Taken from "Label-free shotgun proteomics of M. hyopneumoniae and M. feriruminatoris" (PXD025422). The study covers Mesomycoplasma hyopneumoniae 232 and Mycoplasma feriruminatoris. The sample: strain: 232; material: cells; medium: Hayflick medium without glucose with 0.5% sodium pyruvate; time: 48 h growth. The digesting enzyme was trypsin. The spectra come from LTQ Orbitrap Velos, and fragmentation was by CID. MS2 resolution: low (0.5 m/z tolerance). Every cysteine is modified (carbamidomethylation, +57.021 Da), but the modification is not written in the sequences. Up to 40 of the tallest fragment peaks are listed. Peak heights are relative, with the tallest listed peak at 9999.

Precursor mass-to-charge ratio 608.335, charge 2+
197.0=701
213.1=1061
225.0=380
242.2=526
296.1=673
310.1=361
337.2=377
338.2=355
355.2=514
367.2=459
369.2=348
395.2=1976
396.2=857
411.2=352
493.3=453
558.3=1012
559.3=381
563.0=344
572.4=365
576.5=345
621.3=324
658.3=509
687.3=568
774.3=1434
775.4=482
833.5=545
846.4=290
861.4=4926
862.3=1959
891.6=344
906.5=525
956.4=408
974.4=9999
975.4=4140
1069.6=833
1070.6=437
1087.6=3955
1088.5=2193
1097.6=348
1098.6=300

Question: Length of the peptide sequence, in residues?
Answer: It has 10 residues.

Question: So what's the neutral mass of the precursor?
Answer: By the relation M = (m/z − 1.00728) × 2, M is 1214.655 Da.

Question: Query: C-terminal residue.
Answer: Lysine, i.e. K.

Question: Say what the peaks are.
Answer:
m/z 310.1: y2 +YK
m/z 411.2: y3 +T
m/z 558.3: y4 +F
m/z 687.3: y5 +E
m/z 774.3: y6 +S
m/z 861.4: y7 +S
m/z 974.4: y8 +I
m/z 1087.6: y9 +I
m/z 242.2: b2 +KI
m/z 355.2: b3 +I
m/z 658.3: b6 +SSE
m/z 906.5: b8 +FT
m/z 1069.6: b9 +Y
m/z 956.4: y8-18
m/z 225.0: b2-17
m/z 337.2: b3-18
m/z 559.3: y4 iso1
m/z 775.4: y6 iso1
m/z 862.3: y7 iso1
m/z 975.4: y8 iso1
m/z 1088.5: y9 iso1

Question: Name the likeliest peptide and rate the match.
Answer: KIISSEFTYK [0.99]

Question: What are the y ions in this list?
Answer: y2, y3, y4, y5, y6, y7, y8 and y9.